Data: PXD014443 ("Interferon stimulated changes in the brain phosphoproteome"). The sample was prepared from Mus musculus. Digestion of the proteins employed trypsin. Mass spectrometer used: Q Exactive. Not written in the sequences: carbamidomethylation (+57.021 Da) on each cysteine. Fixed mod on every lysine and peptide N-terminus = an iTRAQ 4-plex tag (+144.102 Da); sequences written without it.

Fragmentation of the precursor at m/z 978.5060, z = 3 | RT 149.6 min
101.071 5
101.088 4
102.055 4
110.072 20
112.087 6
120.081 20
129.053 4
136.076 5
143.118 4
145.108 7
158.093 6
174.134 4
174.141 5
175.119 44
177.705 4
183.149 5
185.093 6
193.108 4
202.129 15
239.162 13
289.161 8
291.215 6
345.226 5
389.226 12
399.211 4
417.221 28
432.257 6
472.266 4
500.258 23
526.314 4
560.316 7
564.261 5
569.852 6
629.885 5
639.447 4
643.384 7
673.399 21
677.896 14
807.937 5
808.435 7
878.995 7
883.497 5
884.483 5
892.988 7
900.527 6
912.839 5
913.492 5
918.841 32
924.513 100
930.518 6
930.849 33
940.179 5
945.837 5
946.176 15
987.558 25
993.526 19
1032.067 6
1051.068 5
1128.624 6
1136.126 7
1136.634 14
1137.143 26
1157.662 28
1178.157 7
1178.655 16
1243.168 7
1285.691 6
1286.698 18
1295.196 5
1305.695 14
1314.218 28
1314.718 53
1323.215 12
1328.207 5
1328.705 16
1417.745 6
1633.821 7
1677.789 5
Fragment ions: 175.119 y1+, 417.221 b3+, 1157.662 y11+, 1137.143 y19-H3PO4++ isotope, 987.558 y9+, 500.258 b4-CH4SO+, 673.399 y6+, 120.081 F immonium, 1286.698 y12+, 202.129 b1+, 946.176 prec-H3PO4+++ isotope, 1136.634 y19-H3PO4++, 389.226 a3+, 289.161 b2+, 145.108 intact tag, 560.316 y5+, 1417.745 y13+, 432.257 y4+, 900.527 y8+, 112.087 R-NH3 immonium, 158.093 y1-NH3+, 883.497 y8-NH3+, 945.837 prec-H3PO4+++, 101.071 Q immonium, 345.226 y3+, 564.261 b4+, 399.211 b3-H2O+, 102.055 E immonium, 174.134 a1+
ID: GSQM[Oxidation]PLKRFS[Phospho]MEGISNILQSGIR
Assignment confidence: 99%
Chemical formula: C117[13C]6H210N35[15N]2O39PS2
Calculated monoisotopic mass: 2932.4908 Da
Precursor error: +1.8 ppm
Bond coverage: 14 of 22
From protein: Fasciculation and elongation protein zeta-1 (Fez1, Q8K0X8)
Location: 307-329
Protein's organism: Mus musculus